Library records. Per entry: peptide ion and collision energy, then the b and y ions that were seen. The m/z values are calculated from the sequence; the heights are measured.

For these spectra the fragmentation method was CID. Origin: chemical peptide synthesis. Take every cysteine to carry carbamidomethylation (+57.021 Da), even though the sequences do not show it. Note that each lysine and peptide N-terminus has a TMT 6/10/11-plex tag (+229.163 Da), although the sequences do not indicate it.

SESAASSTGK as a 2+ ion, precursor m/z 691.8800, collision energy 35
317.202(260) [b(1)+]
376.276(390) [y(1)+]
425.745(30) [y(7)++]
433.297(370) [y(2)+]
446.245(849) [b(2)+]
469.261(20) [y(8)++]
533.277(320) [b(3)+]
534.345(460) [y(3)+]
604.314(529) [b(4)+]
621.377(460) [y(4)+]
675.351(899) [b(5)+]
708.409(579) [y(5)+]
762.383(320) [b(6)+]
779.446(599) [y(6)+]
849.415(120) [b(7)+]
850.483(410) [y(7)+]
937.515(999) [y(8)+]
950.463(120) [b(8)+]
1007.484(100) [b(9)+]
1066.558(220) [y(9)+]

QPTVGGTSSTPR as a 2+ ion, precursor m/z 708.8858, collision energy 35
272.172(20) [y(2)+]
358.229(460) [b(1)+]
455.282(10) [b(2)+]
460.251(20) [y(4)+]
530.275(20) [y(11)++]
547.283(10) [y(5)+]
556.329(40) [b(3)+]
655.398(80) [b(4)+]
762.374(120) [y(8)+]
769.441(20) [b(6)+]
861.442(40) [y(9)+]
870.488(20) [b(7)+]
957.520(30) [b(8)+]
962.490(20) [y(10)+]
1044.552(30) [b(9)+]
1059.543(999) [y(11)+]
1145.600(80) [b(10)+]
1242.653(10) [b(11)+]

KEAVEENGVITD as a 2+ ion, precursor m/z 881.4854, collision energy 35
572.834(80) [b(6)++]
587.428(20) [b(1)+]
629.856(110) [b(7)++]
658.367(699) [b(8)++]
707.901(999) [b(9)++]
716.471(30) [b(2)+]
764.443(699) [b(10)++]
787.508(30) [b(3)+]
814.967(160) [b(11)++]
886.576(30) [b(4)+]
1015.619(50) [b(5)+]
1144.661(40) [b(6)+]
1258.704(30) [b(7)+]
1315.726(20) [b(8)+]
1414.794(50) [b(9)+]

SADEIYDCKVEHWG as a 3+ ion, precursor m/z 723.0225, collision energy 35
262.119(20) [y(2)+]
399.178(70) [y(3)+]
503.266(110) [b(3)+]
528.220(30) [y(4)+]
572.792(150) [y(7)++]
627.289(50) [y(5)+]
630.306(60) [y(8)++]
632.309(100) [b(4)+]
711.837(10) [y(9)++]
745.393(120) [b(5)+]
768.379(30) [y(10)++]
770.890(130) [b(9)++]
820.424(340) [b(10)++]
832.901(70) [y(11)++]
884.945(999) [b(11)++]
908.456(40) [b(6)+]
953.474(400) [b(12)++]
1023.483(160) [b(7)+]
1144.577(10) [y(7)+]

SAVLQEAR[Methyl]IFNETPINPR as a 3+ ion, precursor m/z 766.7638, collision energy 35
272.172(60) [y(2)+]
317.202(70) [b(1)+]
386.215(30) [y(3)+]
388.239(110) [b(2)+]
487.308(260) [b(3)+]
499.299(20) [y(4)+]
544.280(10) [y(9)++]
549.827(50) [b(8)++]
596.352(210) [y(5)+]
600.392(200) [b(4)+]
606.369(50) [b(9)++]
679.903(60) [b(10)++]
685.881(30) [y(11)++]
697.399(380) [y(6)+]
721.399(999) [y(12)++]
728.450(250) [b(5)+]
736.925(120) [b(11)++]
785.920(30) [y(13)++]
801.446(490) [b(12)++]
826.442(70) [y(7)+]
849.950(90) [y(14)++]
851.970(360) [b(13)++]
857.493(609) [b(6)+]
900.496(50) [b(14)++]
906.492(180) [y(15)++]
928.530(110) [b(7)+]
940.485(130) [y(8)+]
956.026(140) [y(16)++]
957.038(210) [b(15)++]
991.545(210) [y(17)++]
1014.060(370) [b(16)++]
1062.586(100) [b(17)++]
1087.553(200) [y(9)+]
1098.647(20) [b(8)+]
1200.637(140) [y(10)+]
1211.731(20) [b(9)+]
1702.932(10) [b(13)+]

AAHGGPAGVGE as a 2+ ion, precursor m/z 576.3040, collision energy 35
205.082(10) [y(2)+]
301.207(10) [b(1)+]
312.177(120) [b(5)++]
361.172(60) [y(4)+]
372.244(30) [b(2)+]
396.222(260) [b(7)++]
424.732(999) [b(8)++]
474.267(709) [b(9)++]
502.777(360) [b(10)++]
509.303(140) [b(3)+]
529.262(70) [y(6)+]
566.325(40) [b(4)+]
586.283(20) [y(7)+]
623.346(140) [b(5)+]
643.305(40) [y(8)+]
780.363(10) [y(9)+]
791.436(60) [b(7)+]
848.458(30) [b(8)+]

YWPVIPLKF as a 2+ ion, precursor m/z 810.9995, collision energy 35
393.234(480) [b(1)+]
523.344(80) [y(2)+]
579.313(689) [b(2)+]
614.886(50) [y(8)++]
636.428(20) [y(3)+]
676.366(30) [b(3)+]
728.460(400) [b(8)++]
733.481(889) [y(4)+]
775.434(190) [b(4)+]
846.565(150) [y(5)+]
888.518(380) [b(5)+]
945.633(60) [y(6)+]
1042.686(999) [y(7)+]
1098.655(30) [b(7)+]
1228.766(290) [y(8)+]